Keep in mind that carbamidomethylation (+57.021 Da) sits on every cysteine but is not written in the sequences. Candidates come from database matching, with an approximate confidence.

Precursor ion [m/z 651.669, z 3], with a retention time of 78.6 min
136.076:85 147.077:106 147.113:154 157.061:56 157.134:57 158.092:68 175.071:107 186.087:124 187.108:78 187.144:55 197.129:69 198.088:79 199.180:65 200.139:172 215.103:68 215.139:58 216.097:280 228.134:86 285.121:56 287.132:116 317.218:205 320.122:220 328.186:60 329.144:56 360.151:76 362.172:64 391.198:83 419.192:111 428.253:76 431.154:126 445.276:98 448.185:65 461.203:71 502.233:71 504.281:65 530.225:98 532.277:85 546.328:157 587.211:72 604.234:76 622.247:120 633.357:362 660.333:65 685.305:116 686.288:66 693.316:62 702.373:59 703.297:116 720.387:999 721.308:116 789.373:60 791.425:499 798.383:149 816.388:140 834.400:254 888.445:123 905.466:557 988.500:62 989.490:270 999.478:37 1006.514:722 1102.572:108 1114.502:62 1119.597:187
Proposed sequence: SSQGFDVLITNASSTQGIK
Confidence: near certain, 99%
Elemental formula: C83H137N23O31
Calculated monoisotopic mass: 1951.9851 Da
Intensity explained: 81%
Protein: RgtB, orf1, pac genes for regulator of gtfB, hypothetical protein, protein antigen c (Q84J33)
Protein positions: 454-472
Organism: Streptococcus mutans
Precursor neutral mass: 1951.985 Da
Ion assignments:
136.076 85 ?
147.077 106 a2
147.113 154 y1
157.061 56 b2-H2O
157.134 57 ?
158.092 68 internal-QG-CO
175.071 107 b2
186.087 124 internal-QG
187.108 78 internal-DV-CO
187.144 55 internal-IT-CO
197.129 69 internal-IT-H2O
198.088 79 internal-SQ-H2O
199.180 65 ?
200.139 172 ?
215.103 68 internal-DV
215.139 58 internal-IT
216.097 280 internal-SQ
228.134 86 ?
285.121 56 b3-H2O
287.132 116 internal-TNA
317.218 205 y3
320.122 220 internal-GFD
328.186 60 internal-DVL
329.144 56 ?
360.151 76 b4
362.172 64 internal-FDV
391.198 83 ?
419.192 111 internal-GFDV
428.253 76 y4-NH3
431.154 126 ?
445.276 98 y4
448.185 65 internal-QGFD
461.203 71 ?
502.233 71 ?
504.281 65 ?
530.225 98 ?
532.277 85 ?
546.328 157 y5
587.211 72 ?
604.234 76 b6-H2O
622.247 120 b6
633.357 362 y6
660.333 65 ?
685.305 116 ?
686.288 66 ?
693.316 62 a7
702.373 59 y7-H2O
703.297 116 b7-H2O
720.387 999 y7
721.308 116 b7
789.373 60 ?
791.425 499 y8
798.383 149 ?
816.388 140 b8-H2O
834.400 254 b8
888.445 123 y9-NH3
905.466 557 y9
988.500 62 y10-H2O
989.490 270 y10-NH3
999.478 37 ?
1006.514 722 y10
1102.572 108 y11-NH3
1114.502 62 ?
1119.597 187 y11

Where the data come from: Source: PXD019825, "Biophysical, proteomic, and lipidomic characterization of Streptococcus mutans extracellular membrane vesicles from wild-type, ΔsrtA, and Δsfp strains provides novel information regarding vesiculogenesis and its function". Source organism: Streptococcus mutans serotype C. Conditions of this sample: material: cytoplasmic membrane; medium: Terleckyj defined medium; genotype: srtA deletion. Protease used: trypsin. The measurements were made on Q Exactive HF.